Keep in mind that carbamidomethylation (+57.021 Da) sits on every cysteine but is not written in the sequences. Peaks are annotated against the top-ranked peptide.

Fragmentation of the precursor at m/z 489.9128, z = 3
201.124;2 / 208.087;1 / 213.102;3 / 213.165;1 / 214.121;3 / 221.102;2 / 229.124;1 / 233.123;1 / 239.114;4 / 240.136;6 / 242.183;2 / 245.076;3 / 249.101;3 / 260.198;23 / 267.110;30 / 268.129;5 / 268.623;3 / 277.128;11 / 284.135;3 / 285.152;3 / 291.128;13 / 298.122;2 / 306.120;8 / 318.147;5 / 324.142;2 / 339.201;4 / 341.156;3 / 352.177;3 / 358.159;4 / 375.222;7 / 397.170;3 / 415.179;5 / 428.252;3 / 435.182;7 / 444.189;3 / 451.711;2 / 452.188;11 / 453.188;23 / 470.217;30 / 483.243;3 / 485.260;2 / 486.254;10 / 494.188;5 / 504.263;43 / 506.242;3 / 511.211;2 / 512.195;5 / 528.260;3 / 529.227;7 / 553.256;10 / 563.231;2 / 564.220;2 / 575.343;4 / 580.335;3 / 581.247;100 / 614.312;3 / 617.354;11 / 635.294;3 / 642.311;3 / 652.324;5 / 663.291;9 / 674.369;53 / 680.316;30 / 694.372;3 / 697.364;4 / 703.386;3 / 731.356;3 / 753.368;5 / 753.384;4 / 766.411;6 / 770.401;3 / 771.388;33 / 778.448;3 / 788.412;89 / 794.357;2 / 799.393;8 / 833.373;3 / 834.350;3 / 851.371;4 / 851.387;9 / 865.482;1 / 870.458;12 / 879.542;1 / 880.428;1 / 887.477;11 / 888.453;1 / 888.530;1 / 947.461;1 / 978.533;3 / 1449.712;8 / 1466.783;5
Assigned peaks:
260.198 → y2+
375.222 → y3+
504.263 → y4+
617.354 → y5+
674.369 → y6+
788.412 → y7+
887.477 → y8+
267.110 → b2+
453.188 → b3+
581.247 → b4+
291.128 → b4++
680.316 → b5+
794.357 → b6+
851.387 → b7+
486.254 → y4-H2O+
770.401 → y7-H2O+
771.388 → y7-NH3+
870.458 → y8-NH3+
249.101 → b2-H2O+
435.182 → b3-H2O+
563.231 → b4-H2O+
564.220 → b4-NH3+
663.291 → b5-NH3+
833.373 → b7-H2O+
834.350 → b7-NH3+
239.114 → a2+
553.256 → a4+
652.324 → a5+
214.121 → internal VN
245.076 → internal ED
358.159 → internal LED
444.189 → internal EWQ
528.260 → internal WQVN
Call: HEWQVNGLEDIK
Certainty: 99%
Modifications: none
Chemical formula: C65H98N18O21
Calculated monoisotopic mass: 1466.7154 Da
Precursor error: +0.8 ppm

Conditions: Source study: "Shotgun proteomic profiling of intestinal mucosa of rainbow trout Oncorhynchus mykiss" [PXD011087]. The sample was sourced from Oncorhynchus mykiss. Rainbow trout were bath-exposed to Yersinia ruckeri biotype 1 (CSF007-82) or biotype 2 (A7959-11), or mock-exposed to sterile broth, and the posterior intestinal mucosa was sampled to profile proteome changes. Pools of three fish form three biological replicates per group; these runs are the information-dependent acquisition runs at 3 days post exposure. Sample details: material: posterior intestinal mucosa; treatment: Yersinia ruckeri biotype 2 (A7959-11) bath exposure; time: 3 days post exposure; extract: FASP tryptic digest. Enzymatic digestion was performed using trypsin. Tandem mass spectra were obtained on TripleTOF 5600.